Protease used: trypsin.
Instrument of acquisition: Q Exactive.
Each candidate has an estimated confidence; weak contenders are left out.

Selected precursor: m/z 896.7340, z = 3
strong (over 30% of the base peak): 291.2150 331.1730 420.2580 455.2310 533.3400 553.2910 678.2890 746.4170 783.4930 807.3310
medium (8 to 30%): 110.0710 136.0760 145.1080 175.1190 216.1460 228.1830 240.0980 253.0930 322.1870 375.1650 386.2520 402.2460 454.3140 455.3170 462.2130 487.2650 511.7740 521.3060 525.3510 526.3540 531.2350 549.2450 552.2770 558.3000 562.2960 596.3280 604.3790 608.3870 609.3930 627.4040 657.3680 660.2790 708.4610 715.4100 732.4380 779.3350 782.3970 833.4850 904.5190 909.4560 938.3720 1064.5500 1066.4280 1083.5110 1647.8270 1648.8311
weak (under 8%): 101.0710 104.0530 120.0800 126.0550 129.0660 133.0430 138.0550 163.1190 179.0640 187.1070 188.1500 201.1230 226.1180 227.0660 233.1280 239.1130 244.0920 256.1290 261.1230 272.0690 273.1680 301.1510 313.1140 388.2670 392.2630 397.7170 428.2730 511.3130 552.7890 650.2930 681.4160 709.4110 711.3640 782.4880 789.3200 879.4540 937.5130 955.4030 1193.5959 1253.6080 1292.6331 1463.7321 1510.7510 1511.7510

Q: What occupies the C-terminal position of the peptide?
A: Residue: lysine (K).

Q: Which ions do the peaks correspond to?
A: y1 = 291.2150, y2 = 420.2580, y3 = 533.3400, y4 = 604.3790, y5 = 732.4380, y6 = 833.4850, y7 = 904.5190, y8 = 1064.5500, y9 = 1193.5959, b1 = 216.1460, b2 = 331.1730, b3 = 462.2130, b4 = 549.2450, b5 = 678.2890, b6 = 807.3310, b7 = 938.3720, b8 = 1066.4280, y2-H2O = 402.2460, y5-NH3 = 715.4100, b4-H2O = 531.2350, b5-H2O = 660.2790, b6-H2O = 789.3200, a1 = 188.1500, a5 = 650.2930, a6 = 779.3350, int(ATQ) = 301.1510, immonium Q = 101.0710, immonium M = 104.0530, immonium C(cam) = 133.0430, whole tag = 145.1080

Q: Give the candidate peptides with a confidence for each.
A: (+144.10)-ADMSEEMQQDSVEC(+57.02)ATQALEK(+144.10) (prob. 99%)